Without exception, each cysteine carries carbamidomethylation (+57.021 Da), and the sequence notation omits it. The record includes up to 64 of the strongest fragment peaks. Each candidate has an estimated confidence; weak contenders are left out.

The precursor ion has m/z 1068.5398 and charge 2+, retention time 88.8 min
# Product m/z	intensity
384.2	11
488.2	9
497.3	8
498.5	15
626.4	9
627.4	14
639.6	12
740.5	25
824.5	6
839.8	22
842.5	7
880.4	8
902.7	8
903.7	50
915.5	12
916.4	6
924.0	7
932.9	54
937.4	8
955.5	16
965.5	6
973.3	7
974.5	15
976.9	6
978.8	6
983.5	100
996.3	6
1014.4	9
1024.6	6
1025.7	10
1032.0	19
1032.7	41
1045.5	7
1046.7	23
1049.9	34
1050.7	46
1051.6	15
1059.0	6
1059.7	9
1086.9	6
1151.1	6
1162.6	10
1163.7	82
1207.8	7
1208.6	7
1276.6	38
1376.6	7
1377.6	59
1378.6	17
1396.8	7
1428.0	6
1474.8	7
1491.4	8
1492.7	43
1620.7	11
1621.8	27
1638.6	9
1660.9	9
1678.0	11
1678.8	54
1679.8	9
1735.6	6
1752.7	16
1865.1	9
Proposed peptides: {"GITWGEDTLMEYLENPK(+6.02)K(+6.02)": "confident"}
Chemical formula: C83[13C]12H146N22O31S
Monoisotopic mass: 2135.0648 Da
Precursor error: +0.1 ppm
Share of listed intensity explained: 69%
Backbone bonds with an ion: 14 of 17
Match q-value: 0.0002
Organism: Mus musculus
Measured neutral mass: 2135.065 Da
Stretches of unproven order: G1-I2, P16-K18
Assigned peaks:
y(3)	384.2
b(5)-H2O	497.3
y(4)	498.5
b(6)-H2O	626.4
y(5)	627.4
y(6)	740.5
y(14)++	839.8
b(8)-H2O	842.5
y(7)	903.7
y(15)-H2O++	924.0
y(15)++	932.9
b(9)-H2O	955.5
b(9)	973.3
y(16)-H2O++	974.5
y(16)++	983.5
y(8)	1032.7
precursor-H2O++	1059.7
y(9)	1163.7
y(10)	1276.6
y(11)	1377.6
b(12)	1396.8
y(12)-H2O	1474.8
y(12)	1492.7
b(14)-H2O	1620.7
y(13)	1621.8
b(14)	1638.6
y(14)-H2O	1660.9
y(14)	1678.8
y(14) iso1	1679.8
b(15)-NH3	1735.6
b(15)	1752.7
y(15)	1865.1

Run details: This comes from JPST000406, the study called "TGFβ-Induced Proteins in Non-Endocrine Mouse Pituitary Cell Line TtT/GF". The sample under study is from Mus musculus. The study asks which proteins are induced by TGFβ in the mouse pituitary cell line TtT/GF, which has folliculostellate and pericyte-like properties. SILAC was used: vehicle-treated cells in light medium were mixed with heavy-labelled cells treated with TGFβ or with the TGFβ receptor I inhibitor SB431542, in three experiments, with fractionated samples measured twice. The sample: strain: TtT/GF; material: cultured cells; silac mix: vehicle (light) and SB431542 TGFβ receptor I inhibitor (heavy); fraction: fraction 4. The digestion used trypsin. Mass spectrometer used: LTQ Orbitrap. Low-resolution MS/MS; allow 0.5 m/z on fragment masses.